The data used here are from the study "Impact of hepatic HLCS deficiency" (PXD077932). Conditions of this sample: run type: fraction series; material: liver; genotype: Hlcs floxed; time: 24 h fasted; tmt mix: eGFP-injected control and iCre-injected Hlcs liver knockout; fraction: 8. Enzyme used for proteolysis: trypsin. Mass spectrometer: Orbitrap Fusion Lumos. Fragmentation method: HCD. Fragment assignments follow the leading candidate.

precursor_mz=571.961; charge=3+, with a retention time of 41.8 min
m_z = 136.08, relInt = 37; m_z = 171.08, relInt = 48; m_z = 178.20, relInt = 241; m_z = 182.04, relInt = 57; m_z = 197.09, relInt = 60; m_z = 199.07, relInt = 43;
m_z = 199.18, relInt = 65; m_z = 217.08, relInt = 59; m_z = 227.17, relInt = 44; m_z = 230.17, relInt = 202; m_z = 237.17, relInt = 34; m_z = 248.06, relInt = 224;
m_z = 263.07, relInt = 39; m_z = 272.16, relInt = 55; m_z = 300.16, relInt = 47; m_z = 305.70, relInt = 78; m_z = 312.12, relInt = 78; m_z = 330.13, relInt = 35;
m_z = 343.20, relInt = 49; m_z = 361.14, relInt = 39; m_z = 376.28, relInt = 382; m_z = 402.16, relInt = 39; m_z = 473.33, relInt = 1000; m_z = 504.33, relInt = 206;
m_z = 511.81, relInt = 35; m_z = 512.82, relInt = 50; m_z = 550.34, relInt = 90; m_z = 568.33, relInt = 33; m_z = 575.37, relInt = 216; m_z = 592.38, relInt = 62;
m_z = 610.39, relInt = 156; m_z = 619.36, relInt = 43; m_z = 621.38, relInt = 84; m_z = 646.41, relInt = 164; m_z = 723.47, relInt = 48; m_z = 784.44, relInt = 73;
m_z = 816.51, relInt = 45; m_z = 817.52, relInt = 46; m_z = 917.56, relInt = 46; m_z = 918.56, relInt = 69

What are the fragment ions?
376.28 is y1 +K(+229.16); 473.33 is y2 +P; 237.17 is y2^2; 610.39 is y3 +H; 305.70 is y3^2; 723.47 is y4 +I; 511.81 is y7^2 +GEL; 619.36 is y9^2 +SQ; 330.13 is b3 +(+42.01)-ATD; 592.38 is y3-H2O; 197.09 is b2-H2O; 312.12 is b3-H2O; 199.07 is internal TD-H2O; 199.18 is internal LI-CO; 217.08 is internal TD; 227.17 is internal LI; 263.07 is internal DM(+15.99); 300.16 is internal GEL; 402.16 is internal SQGE; 230.17 is whole tag

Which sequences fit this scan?
(+42.01)-ATDM(+15.99)SQGELIHPK(+229.16)
ID confidence: 0.99
Next best: -

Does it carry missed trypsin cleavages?
No missed cleavages.

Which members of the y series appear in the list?
y1, y2, y3, y4, y7 and y9.

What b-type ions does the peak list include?
b3.